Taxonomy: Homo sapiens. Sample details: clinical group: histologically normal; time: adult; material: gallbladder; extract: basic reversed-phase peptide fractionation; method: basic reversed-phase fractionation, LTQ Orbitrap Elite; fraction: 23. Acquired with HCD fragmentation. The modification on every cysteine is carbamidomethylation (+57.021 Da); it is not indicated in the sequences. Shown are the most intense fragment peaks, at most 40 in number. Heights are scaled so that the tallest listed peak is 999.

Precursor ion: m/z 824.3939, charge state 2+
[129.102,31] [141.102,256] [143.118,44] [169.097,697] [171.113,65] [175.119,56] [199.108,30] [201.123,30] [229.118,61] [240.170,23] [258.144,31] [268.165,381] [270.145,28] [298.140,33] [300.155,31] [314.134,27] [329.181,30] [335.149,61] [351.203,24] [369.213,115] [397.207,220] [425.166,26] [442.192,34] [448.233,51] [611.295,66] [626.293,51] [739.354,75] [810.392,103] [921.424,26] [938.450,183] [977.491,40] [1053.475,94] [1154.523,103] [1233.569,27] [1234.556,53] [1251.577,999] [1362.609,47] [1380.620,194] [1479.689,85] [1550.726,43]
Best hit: PAVEPTDQAQYLCR, 99%
Modifications: only the fixed ones
Chemical formula: C70H110N20O24S
Calculated monoisotopic mass: 1646.7723 Da
Species: Homo sapiens
Assignments:
* 141.102 = a2
* 143.118 = int AV-CO
* 169.097 = b2
* 171.113 = int AV
* 175.119 = y1
* 199.108 = int PT
* 201.123 = int VE-CO
* 229.118 = int VE
* 240.170 = a3
* 268.165 = b3
* 300.155 = int AVE
* 314.134 = int PTD
* 335.149 = y2
* 369.213 = a4
* 397.207 = b4
* 442.192 = int PTDQ
* 448.233 = y3
* 611.295 = y4
* 626.293 = y10^2+
* 739.354 = y5
* 810.392 = y6
* 921.424 = y7-NH3
* 938.450 = y7
* 1053.475 = y8
* 1154.523 = y9
* 1233.569 = y10-H2O
* 1234.556 = y10-NH3
* 1251.577 = y10
* 1362.609 = y11-H2O
* 1380.620 = y11
* 1479.689 = y12
* 1550.726 = y13